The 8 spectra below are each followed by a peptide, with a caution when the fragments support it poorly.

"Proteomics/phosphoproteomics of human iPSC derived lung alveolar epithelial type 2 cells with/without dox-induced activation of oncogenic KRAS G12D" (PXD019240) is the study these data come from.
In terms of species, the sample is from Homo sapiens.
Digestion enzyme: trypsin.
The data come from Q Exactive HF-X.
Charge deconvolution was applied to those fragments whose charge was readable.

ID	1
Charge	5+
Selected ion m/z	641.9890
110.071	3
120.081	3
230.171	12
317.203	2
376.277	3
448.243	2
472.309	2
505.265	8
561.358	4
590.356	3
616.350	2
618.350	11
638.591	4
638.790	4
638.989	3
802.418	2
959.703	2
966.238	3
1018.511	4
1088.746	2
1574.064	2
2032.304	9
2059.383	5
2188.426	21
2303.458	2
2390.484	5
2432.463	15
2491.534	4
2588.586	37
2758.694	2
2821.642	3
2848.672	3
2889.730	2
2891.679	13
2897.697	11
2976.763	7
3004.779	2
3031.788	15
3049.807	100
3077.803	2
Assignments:
* 376.277 = y1
* 959.703 = y4
* 2588.586 = y16
* 317.203 = b1
* 230.171 = cleaved tag
Top hit: (tmt)-SSVNELTQK(tmt)NQTLTENLLK(tmt)K(tmt) isolated at M+1 (prob. 0.30)
Precursor neutral mass: 3204.909 Da (M+1 peak)

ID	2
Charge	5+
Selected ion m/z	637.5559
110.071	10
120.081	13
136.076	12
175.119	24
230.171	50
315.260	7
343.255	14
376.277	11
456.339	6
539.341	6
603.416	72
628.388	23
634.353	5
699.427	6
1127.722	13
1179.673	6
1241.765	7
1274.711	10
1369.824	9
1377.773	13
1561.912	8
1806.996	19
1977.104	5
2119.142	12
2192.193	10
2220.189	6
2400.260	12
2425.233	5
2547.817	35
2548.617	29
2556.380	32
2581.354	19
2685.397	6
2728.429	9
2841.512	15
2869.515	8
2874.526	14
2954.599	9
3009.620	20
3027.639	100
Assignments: no assignments
Top hit: unassigned
Precursor neutral mass: 3182.743 Da

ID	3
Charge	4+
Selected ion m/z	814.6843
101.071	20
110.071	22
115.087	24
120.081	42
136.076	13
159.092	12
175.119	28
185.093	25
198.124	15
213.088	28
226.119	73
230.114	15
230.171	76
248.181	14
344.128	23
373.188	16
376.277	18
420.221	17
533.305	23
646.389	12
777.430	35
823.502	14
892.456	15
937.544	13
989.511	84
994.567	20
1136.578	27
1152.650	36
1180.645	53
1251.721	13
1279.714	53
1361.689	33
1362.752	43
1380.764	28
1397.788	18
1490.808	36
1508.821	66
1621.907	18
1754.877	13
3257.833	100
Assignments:
* 175.119 = y1
* 420.221 = y4
* 533.305 = y5
* 646.389 = y6
* 777.430 = y7
* 892.456 = y8
* 989.511 = y9
* 1136.578 = y10
* 1361.689 = y12
* 823.502 = b6
* 937.544 = b7
* 994.567 = b8
* 1180.645 = b9
* 1279.714 = b10
* 1380.764 = b11
* 1508.821 = b12
* 1621.907 = b13
* 1362.752 = b11-H2O
* 1490.808 = b12-H2O
* 1152.650 = a9
* 1251.721 = a10
* 185.093 = internal-PD-CO
* 198.124 = internal-PQ-CO
* 213.088 = internal-PD
* 226.119 = internal-PQ
* 230.114 = internal-TQ
* 344.128 = internal-PDM
* 373.188 = internal-PQF
* 101.071 = imm. Q
* 110.071 = imm. H
* 120.081 = imm. F
* 159.092 = imm. W
* 230.171 = cleaved tag
Top hit: GTLK(tmt)GHNGWVTQIATTPQFPDMILSASR (prob. 0.99)
PTMs: a TMT 6/10/11-plex tag on K4; Cleavages seen: 17 of 27; Precursor neutral mass: 3254.708 Da

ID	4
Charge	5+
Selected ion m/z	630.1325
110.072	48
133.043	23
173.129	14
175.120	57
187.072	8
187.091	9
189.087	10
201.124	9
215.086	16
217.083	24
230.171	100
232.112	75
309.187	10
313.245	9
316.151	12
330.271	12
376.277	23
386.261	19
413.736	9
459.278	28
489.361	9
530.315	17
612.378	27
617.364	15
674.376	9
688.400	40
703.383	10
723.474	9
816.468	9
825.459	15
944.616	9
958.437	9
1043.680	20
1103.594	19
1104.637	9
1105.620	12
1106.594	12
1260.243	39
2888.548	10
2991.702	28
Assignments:
* 175.120 = y1
* 688.400 = y6
* 825.459 = y7
* 617.364 = b3
* 309.187 = b3++
* 133.043 = a1
* 232.112 = a2
* 316.151 = internal-DSL
* 530.315 = internal-K(tmt)GD
* 110.072 = imm. H
* 230.171 = cleaved tag
Top hit: C(cam)VK(tmt)GDSLSLK(tmt)GETVNDC(cam)HAEIISR (prob. 0.60)
Precursor neutral mass: 3145.626 Da

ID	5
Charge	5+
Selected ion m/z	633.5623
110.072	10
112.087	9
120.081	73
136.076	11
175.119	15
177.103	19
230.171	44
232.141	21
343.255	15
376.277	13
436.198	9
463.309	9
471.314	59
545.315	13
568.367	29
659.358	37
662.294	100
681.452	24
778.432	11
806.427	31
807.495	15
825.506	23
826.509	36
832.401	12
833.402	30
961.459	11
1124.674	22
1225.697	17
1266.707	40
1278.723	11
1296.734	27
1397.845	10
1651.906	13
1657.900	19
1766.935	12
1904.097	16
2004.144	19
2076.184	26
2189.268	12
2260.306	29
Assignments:
* 376.277 = y1
* 463.309 = y2
* 2004.144 = y12
* 545.315 = b3
* 659.358 = b4
* 806.427 = b5
* 778.432 = a5
* 120.081 = imm. F
* 136.076 = imm. Y
* 230.171 = cleaved tag
Top hit: (tmt)-TVDNFVALATGEK(tmt)GFGYK(tmt)N(deam)SK(tmt) (prob. 0.55)
Precursor neutral mass: 3162.775 Da

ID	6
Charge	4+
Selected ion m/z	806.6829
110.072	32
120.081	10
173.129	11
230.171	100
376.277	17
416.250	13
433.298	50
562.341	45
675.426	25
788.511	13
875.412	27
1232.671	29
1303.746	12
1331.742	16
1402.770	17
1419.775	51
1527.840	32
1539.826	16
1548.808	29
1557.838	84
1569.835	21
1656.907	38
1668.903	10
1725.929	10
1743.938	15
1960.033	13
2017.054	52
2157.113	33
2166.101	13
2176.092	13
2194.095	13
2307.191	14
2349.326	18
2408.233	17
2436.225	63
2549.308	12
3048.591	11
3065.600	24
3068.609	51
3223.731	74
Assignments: no assignments
Top hit: no confident match
Precursor neutral mass: 3222.702 Da

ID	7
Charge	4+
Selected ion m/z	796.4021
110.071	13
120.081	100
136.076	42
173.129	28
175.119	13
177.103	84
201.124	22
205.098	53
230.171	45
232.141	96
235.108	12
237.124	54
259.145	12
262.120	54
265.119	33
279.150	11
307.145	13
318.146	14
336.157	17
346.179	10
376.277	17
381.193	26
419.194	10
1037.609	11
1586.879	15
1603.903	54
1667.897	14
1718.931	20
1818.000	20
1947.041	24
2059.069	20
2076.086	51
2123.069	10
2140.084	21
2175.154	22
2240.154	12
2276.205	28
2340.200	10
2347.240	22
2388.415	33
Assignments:
* 175.119 = y1
* 232.141 = y2
* 1037.609 = y7
* 1667.897 = y13
* 2140.084 = y17
* 2340.200 = y19
* 205.098 = b2
* 262.120 = b3
* 1603.903 = y13-CH4SO
* 1718.931 = y14-CH4SO
* 1818.000 = y15-CH4SO
* 1947.041 = y16-CH4SO
* 2076.086 = y17-CH4SO
* 2123.069 = y17-NH3
* 2175.154 = y18-CH4SO
* 2276.205 = y19-CH4SO
* 2347.240 = y20-CH4SO
* 177.103 = a2
* 173.129 = internal-VT-CO
* 201.124 = internal-VT
* 235.108 = internal-YA
* 237.124 = internal-TY-CO
* 265.119 = internal-TY
* 318.146 = internal-TYA-H2O
* 336.157 = internal-TYA
* 110.071 = imm. H
* 120.081 = imm. F
* 136.076 = imm. Y
* 230.171 = cleaved tag
Top hit: GFGFVTYATVEEVDAAM(ox)NARPHK(tmt)VDGR (prob. 0.90)
PTMs: oxidation on M17 and a TMT 6/10/11-plex tag on K23; Cleavages seen: 8 of 26; Precursor neutral mass: 3181.579 Da

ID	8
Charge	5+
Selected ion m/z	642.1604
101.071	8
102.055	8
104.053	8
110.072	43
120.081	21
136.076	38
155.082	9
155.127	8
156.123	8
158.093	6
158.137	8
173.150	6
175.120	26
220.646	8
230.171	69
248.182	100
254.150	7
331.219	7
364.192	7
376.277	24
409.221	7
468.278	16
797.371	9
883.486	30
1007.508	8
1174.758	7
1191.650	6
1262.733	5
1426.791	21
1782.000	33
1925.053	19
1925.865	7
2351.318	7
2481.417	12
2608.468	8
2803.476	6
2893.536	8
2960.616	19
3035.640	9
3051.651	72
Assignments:
* 376.277 = y1
* 331.219 = b1
* 468.278 = b2
* 364.192 = b4++
* 1426.791 = b8
* 101.071 = imm. Q
* 102.055 = imm. E
* 104.053 = imm. M
* 110.072 = imm. H
* 120.081 = imm. F
* 136.076 = imm. Y
* 230.171 = cleaved tag
Top hit: (tmt)-THMQNIK(tmt)DITSSIHFEAYRVK(tmt) isolated at M+1 (prob. 0.80)
Precursor neutral mass: 3205.766 Da (M+1 peak)